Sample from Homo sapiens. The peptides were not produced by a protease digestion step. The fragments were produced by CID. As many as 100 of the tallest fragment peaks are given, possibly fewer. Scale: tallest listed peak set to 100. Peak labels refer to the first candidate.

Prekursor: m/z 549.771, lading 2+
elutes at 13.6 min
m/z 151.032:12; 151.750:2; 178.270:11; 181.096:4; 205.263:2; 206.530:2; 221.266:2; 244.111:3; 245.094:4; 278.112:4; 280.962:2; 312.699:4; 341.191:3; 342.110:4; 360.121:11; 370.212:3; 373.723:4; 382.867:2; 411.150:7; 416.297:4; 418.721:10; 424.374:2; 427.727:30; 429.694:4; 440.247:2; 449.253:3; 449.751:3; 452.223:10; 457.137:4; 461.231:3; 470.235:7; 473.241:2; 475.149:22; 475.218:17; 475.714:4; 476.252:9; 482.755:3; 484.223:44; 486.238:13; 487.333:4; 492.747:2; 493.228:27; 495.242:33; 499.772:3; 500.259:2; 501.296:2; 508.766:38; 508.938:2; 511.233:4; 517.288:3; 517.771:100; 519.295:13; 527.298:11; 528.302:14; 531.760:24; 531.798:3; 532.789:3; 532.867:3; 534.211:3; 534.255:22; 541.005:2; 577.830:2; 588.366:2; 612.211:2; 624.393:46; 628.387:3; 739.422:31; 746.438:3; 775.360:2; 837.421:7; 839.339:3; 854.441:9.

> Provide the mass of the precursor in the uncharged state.
Neutral mass: 1097.527 Da; formula: (m/z − 1.00728) × 2.

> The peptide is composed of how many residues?
Peptide length = 9 residues.

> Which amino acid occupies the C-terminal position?
L/I (leucine or isoleucine).

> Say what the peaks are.
| m/z | ion |
|---|---|
| 517.771 | precursor-CH4SO++ |
| 624.393 | y(5) |
| 484.223 | b(8)++ |
| 739.422 | y(6) |
| 427.727 | y(7)++ |
| 475.149 | b(4) |
| 475.218 | b(8)-H2O++ |
| 360.121 | b(3) |
| 418.721 | y(7)-H2O++ |
| 854.441 | y(7) |
| 476.252 | y(8)++ |
| 411.150 | b(4)-CH4SO |
| 837.421 | y(7)-NH3 |
| 181.096 | b(2)-CH4SO |
| 245.094 | b(2) |
| 342.110 | b(3)-H2O |
| 416.297 | y(3) |
| 487.333 | y(4) |
| 457.137 | b(4)-H2O |
| 312.699 | y(5)++ |
| 475.714 | b(8)-NH3++ |
| 839.339 | b(7) |
| 370.212 | y(6)++ |
| 612.211 | b(5) |

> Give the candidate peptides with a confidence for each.
* M(ox)PDDHARKI (0.99)

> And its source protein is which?
Tetratricopeptide repeat protein 17 (TTC17, Q96AE7), residues 580 to 588.